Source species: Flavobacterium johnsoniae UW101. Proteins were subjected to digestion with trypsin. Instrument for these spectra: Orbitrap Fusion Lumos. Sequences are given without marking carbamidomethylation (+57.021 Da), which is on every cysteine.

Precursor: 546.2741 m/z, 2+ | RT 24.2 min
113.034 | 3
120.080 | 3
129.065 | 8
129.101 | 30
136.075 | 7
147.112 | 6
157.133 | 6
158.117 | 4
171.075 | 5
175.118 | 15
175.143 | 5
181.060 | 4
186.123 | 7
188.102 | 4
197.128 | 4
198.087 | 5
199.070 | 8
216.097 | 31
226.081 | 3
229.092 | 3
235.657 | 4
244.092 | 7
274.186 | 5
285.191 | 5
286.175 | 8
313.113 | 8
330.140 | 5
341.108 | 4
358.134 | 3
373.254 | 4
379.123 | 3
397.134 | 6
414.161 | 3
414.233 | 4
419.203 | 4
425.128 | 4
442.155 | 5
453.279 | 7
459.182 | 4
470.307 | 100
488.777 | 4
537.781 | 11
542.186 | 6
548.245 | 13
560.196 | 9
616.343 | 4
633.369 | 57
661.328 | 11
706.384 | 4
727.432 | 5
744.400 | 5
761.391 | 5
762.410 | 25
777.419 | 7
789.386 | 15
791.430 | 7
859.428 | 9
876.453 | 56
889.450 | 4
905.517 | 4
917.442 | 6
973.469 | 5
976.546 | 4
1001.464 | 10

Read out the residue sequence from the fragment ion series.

Given a precursor m/z of 546.2741 and a charge of 2+, the neutral mass equals 1090.534 Da.

Stepping through the y ions from the C-terminus, beginning from water plus a proton (19.018):
y1 175.118: +156.100 = R
y2 274.186: +99.068 = V
y3 373.254: +99.068 = V
y4 470.307: +97.053 = P
y5 633.369: +163.062 = Y
y6 762.410: +129.041 = E
y7 876.453: +114.043 = N
The last y ion falls 215.09 short of MH+, which corresponds to possibly N + T, or Q + S (order not shown)

Starting from a proton (1.007), the b series reads from the N-terminus:
b2 216.097: +215.090 = possibly N + T, or Q + S (order not shown)
b3 330.140: +114.043 = N
b4 459.182: +129.042 = E

From these steps alone: {215.090}NEYPVVR.

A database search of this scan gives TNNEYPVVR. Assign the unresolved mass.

The gap of 215.090 is TN, calculated 215.091.
Calculated mass 1090.541 Da; observed 1090.534 Da.

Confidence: very strong
Peak labels:
m/z 136.075: Y immonium
m/z 175.118: y1
m/z 188.102: a2
m/z 197.128: int(PV)
m/z 198.087: b2-H2O
m/z 199.070: b2-NH3
m/z 216.097: b2
m/z 226.081: int(NE-H2O)
m/z 229.092: int(NN)
m/z 235.657: y4^2+
m/z 244.092: int(NE)
m/z 274.186: y2
m/z 313.113: b3-NH3
m/z 330.140: b3
m/z 358.134: int(NNE)
m/z 373.254: y3
m/z 442.155: b4-NH3
m/z 453.279: y4-NH3
m/z 459.182: b4
m/z 470.307: y4
m/z 616.343: y5-NH3
m/z 633.369: y5
m/z 744.400: y6-H2O
m/z 762.410: y6
m/z 859.428: y7-NH3
m/z 876.453: y7
m/z 973.469: y8-NH3